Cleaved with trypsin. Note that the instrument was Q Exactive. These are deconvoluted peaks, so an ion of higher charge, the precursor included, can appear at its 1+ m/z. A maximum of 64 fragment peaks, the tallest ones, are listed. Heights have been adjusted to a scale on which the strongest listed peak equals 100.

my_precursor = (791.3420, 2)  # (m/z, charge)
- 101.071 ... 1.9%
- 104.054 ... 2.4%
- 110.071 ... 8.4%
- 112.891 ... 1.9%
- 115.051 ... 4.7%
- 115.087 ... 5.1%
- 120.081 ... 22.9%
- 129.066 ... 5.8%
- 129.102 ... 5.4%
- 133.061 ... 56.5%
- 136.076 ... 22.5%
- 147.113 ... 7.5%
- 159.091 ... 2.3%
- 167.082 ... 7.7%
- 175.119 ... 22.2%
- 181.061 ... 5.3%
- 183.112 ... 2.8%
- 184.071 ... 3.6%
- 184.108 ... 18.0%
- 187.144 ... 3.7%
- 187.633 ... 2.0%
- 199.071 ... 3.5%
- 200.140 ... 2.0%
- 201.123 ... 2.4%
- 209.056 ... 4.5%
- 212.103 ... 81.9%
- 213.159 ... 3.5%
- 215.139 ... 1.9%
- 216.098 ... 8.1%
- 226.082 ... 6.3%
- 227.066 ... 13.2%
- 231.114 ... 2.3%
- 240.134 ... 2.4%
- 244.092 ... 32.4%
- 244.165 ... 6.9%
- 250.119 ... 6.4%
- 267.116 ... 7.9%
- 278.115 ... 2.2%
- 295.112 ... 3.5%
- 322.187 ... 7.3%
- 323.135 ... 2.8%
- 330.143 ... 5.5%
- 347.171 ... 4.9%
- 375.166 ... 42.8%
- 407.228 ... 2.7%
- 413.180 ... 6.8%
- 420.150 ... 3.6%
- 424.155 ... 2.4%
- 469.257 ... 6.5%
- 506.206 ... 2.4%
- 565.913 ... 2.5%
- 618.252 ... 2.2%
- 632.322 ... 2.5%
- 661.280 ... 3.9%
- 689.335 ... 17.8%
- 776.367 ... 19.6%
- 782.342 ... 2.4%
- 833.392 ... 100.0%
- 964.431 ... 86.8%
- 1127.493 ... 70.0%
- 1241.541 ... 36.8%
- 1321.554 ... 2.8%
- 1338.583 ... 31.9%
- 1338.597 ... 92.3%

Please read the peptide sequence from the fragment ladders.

Precursor record: m/z 791.3420 | charge 2+ | neutral mass 1580.669 Da.

Starting from water plus a proton (19.018), the y series reads from the C-terminus:
y1 175.119: +156.101 = R
y2 322.187: +147.068 = F
y3 469.257: +147.070 = F
y4 632.322: +163.065 = Y
y5 689.335: +57.013 = G
y6 776.367: +87.032 = S
y7 833.392: +57.025 = G
y8 964.431: +131.039 = M
y9 1127.493: +163.062 = Y
y10 1241.541: +114.048 = N
y11 1338.597: +97.056 = P
Gap from the last y ion to MH+: 243.08 = tentatively D + Q, or E + N, order unknown

b series from the N-terminal end, starting value H+ (1.007):
b2 244.092: +243.085 = tentatively D + Q, or E + N, or G + W, order unknown
b ion 618.252: +374.160 = a gap that this step does not resolve

From these steps alone: {243.085}PNYMGSGYFFR.

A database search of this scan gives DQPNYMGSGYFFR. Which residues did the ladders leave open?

243.085 = DQ (calculated 243.086)
Total: 1580.672 Da calculated, 1580.669 Da from the precursor.

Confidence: 99%
Assigned peaks: 175.119: y1 | 322.187: y2 | 469.257: y3 | 632.322: y4 | 689.335: y5 | 776.367: y6 | 833.392: y7 | 964.431: y8 | 1127.493: y9 | 1241.541: y10 | 1338.597: y11 | 244.092: b2 | 618.252: b5 | 1321.554: y11-NH3 | 661.280: y11-NH3++ | 226.082: b2-H2O | 227.066: b2-NH3 | 323.135: b3-H2O | 216.098: a2 | 782.342: precursor-H2O++ | 184.108: int PN-CO | 212.103: int PN | 250.119: int NY-CO | 267.116: int YM-CO | 278.115: int NY | 295.112: int YM | 375.166: int PNY | 506.206: int PNYM | 101.071: imm(Q) | 104.054: imm(M) | 120.081: imm(F) | 136.076: imm(Y)